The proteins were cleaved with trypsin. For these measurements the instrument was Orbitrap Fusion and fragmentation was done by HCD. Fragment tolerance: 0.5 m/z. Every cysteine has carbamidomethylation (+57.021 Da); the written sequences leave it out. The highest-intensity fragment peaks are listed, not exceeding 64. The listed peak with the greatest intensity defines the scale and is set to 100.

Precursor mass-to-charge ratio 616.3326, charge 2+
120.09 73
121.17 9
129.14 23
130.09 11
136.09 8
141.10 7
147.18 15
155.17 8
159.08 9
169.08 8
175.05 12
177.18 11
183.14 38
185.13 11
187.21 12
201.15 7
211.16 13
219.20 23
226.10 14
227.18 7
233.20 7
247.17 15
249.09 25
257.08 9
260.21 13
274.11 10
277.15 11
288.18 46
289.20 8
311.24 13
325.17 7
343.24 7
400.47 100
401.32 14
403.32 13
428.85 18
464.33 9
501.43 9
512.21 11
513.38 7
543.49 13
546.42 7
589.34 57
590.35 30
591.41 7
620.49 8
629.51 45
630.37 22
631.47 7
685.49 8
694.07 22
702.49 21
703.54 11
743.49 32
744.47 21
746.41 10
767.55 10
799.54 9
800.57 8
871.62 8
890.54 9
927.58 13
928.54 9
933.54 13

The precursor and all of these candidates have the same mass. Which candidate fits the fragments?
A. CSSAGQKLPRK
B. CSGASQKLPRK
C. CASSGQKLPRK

Result: B, CSGASQKLPRK. Ion types: b and y; matched: 5 for A, 8 for B and 5 for C.

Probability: 99%
Fragment ions: y1-H2O 129.14 | y1 147.18 | a3 277.15 | y3 400.47 | y3 isotope 401.32 | y7²⁺ 428.85 | y8²⁺ 464.33 | y8 927.58 | y8 isotope 928.54